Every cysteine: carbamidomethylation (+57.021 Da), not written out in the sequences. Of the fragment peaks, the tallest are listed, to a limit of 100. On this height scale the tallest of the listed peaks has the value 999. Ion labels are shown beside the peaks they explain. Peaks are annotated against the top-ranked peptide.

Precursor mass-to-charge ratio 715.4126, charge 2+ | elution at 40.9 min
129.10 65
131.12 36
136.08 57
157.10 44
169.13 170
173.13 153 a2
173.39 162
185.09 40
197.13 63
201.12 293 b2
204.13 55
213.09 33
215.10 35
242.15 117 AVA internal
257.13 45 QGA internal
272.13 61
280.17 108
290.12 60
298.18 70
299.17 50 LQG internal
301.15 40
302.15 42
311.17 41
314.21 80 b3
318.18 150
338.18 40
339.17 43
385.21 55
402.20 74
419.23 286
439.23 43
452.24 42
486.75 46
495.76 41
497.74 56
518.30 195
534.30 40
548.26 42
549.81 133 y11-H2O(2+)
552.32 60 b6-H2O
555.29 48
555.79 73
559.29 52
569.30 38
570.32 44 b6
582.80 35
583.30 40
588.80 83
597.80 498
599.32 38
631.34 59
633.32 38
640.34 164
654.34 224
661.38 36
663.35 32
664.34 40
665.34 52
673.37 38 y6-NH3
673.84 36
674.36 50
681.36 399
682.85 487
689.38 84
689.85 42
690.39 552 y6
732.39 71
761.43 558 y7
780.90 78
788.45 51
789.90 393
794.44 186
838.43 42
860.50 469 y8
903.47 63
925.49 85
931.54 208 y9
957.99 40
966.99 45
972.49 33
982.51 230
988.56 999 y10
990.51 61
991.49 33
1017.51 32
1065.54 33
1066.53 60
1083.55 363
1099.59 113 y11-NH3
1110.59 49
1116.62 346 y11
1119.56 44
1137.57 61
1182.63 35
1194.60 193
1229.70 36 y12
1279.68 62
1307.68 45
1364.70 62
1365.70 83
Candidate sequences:
1) SLLQGAVAPFSALR 0.99
Elemental formula: C65H108N18O18
Calculated monoisotopic mass: 1428.8089 Da
Cleavages seen: 7 of 13
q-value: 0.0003
From protein: UvrABC system protein A (uvrA, A0A0D8FX64)
Taxon: Ferrimicrobium acidiphilum
Neutral mass: 1428.811 Da
Residues the ladder does not order: S1-L2, P9-R14
Probable co-eluting peptide: VTHTLHVDSFGLGVDPVTGMLYVTNGK [z=4] - y2 204.13, y3 318.18, b3 338.18, y4 419.23, b4 439.23, y5 518.30, y6 681.36, b6 689.38, b7 788.45, y7 794.44, b8 903.47, y8 925.49, y9 982.51, b9 990.51, y10 1083.55, b10 1137.57, y11 1182.63, b11 1194.60, y12 1279.68, b12 1307.68, b13 1364.70

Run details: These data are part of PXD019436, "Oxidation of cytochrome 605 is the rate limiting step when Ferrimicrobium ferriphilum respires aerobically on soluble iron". Sampled organism(s): Ferrimicrobium acidiphilum DSM 19497. The sample: run type: fraction series; strain: DSM 19497; material: cells; fraction: basic reverse phase fraction 04. The proteins underwent trypsin digestion. Measured on Orbitrap Fusion (HCD).